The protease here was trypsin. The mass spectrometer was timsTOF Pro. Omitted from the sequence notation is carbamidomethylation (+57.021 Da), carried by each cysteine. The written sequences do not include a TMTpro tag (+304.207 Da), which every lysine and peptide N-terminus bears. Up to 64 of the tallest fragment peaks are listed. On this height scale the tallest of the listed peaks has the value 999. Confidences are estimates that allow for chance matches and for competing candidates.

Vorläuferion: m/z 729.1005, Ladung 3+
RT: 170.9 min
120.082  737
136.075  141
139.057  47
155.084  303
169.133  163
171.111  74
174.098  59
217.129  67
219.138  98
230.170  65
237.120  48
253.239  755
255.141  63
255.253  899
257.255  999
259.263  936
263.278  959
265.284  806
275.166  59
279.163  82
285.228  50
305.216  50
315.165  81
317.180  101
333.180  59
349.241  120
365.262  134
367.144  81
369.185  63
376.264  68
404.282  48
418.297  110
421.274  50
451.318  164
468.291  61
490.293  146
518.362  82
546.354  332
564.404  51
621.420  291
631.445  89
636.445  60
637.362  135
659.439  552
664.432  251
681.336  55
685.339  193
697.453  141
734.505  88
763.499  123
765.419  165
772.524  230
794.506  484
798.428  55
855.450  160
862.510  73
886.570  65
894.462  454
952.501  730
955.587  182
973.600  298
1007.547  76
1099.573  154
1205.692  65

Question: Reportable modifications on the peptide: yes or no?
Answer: The answer is no.

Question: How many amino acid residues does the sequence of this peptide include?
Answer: 14 residues.

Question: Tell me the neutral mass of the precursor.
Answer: With 1.00728 as the proton mass, (m/z − 1.00728) × 3 = 2184.280 Da.

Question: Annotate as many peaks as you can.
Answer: {"immonium F": 120.082, "y4": 794.506, "b5": 894.462, "b4": 765.419, "y1": 451.318, "b2": 490.293, "y3": 697.453, "b3": 637.362, "b6": 1007.547, "cleaved tag": 305.216}

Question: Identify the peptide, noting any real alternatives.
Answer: ANFQEIISALPFVK
Confidence: 0.99
Likely co-fragmented peptide: VIFVQGGGSGQFSAVPLNLIGLK [z=4] - y2 564.404, y3 621.420, b3 664.432, y4 734.505, b4 763.499